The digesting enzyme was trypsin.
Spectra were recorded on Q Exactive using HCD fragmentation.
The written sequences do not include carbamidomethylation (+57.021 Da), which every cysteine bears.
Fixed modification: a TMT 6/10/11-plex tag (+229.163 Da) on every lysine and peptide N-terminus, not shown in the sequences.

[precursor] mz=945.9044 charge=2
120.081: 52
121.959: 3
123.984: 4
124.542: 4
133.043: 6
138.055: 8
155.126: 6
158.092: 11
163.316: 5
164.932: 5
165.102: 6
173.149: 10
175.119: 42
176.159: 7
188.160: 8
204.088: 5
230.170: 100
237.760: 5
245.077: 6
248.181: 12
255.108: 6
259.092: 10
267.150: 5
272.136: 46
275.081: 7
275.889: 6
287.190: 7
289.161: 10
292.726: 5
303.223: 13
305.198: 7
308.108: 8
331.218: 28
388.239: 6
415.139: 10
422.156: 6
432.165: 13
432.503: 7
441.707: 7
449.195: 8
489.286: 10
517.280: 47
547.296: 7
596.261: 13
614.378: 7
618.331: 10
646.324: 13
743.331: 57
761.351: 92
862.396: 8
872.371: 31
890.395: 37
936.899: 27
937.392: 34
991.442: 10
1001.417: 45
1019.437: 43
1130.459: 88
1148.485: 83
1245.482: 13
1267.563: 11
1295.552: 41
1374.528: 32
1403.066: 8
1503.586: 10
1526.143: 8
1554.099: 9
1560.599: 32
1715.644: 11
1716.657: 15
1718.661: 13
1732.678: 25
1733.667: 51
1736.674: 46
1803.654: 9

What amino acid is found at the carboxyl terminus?
R = arginine.

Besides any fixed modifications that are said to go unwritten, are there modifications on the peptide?
No.

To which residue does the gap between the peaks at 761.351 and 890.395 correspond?
The gap is 129.044, which matches glutamate (E), residue mass 129.043.

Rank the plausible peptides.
{"TGEEDEEEFFCNR": 0.99}

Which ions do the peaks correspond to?
230.170 -> whole tag, 761.351 -> b5+, 1130.459 -> y8+, 1148.485 -> b8+, 743.331 -> y5+, 120.081 -> immonium F, 517.280 -> b3+, 272.136 -> y2-NH3+, 1001.417 -> y7+, 1019.437 -> b7+, 175.119 -> y1+, 1295.552 -> b9+, 890.395 -> b6+, 937.392 -> prec-NH3++, 1374.528 -> y10+, 1560.599 -> y12+, 872.371 -> y6+, 331.218 -> b1+, 936.899 -> prec-H2O++, 1245.482 -> y9+, 646.324 -> b4+, 303.223 -> a1+, 596.261 -> y4+, 432.165 -> y3-NH3+, 158.092 -> y1-NH3+, 618.331 -> a4+, 991.442 -> a7+, 489.286 -> a3+, 259.092 -> int. EE, 1503.586 -> y11+, 289.161 -> y2+, 308.108 -> int. FC, 862.396 -> a6+, 449.195 -> y3+, 275.081 -> int. CN, 388.239 -> b2+, 245.077 -> int. ED, 133.043 -> immonium C(cam)